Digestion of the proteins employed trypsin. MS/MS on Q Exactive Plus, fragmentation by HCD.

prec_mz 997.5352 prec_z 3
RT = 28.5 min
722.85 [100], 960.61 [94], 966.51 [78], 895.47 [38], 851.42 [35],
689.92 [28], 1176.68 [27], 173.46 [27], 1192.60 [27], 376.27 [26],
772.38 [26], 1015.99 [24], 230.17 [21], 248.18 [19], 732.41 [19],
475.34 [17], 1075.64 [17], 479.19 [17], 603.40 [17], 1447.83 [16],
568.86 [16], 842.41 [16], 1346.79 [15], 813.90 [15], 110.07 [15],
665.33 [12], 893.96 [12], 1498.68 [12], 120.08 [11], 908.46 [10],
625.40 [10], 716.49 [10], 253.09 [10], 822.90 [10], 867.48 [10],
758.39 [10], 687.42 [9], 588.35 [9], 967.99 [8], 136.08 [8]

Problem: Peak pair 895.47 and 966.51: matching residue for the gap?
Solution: The spacing comes out at 71.04. That corresponds to alanine (A), residue mass 71.04.

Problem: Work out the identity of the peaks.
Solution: 722.85 is b_12²⁺, 960.61 is y_6, 966.51 is b_8, 895.47 is b_7, 851.42 is b_15²⁺, 1176.68 is y_8, 1192.60 is b_10, 376.27 is y_1, 772.38 is b_13²⁺, 1015.99 is b_18²⁺, 230.17 is tag ion, 732.41 is b_6, 475.34 is y_2, 1075.64 is y_7, 479.19 is internal PEHD, 603.40 is y_3, 1447.83 is y_11, 842.41 is b_15-H2O²⁺, 1346.79 is y_10, 813.90 is b_14-H2O²⁺, 110.07 is immonium H, 665.33 is b_11²⁺, 120.08 is immonium F, 716.49 is y_4, 253.09 is internal HD, 822.90 is b_14²⁺, 867.48 is a_7, 588.35 is b_4, 136.08 is immonium Y

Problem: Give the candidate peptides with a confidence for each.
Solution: [TMT6plex]-SLASSGYAPEHDVTGITDPFLQVK[TMT6plex] (99%)

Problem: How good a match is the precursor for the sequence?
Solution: The calculated m/z is 997.5340, so the error is +1.2 ppm.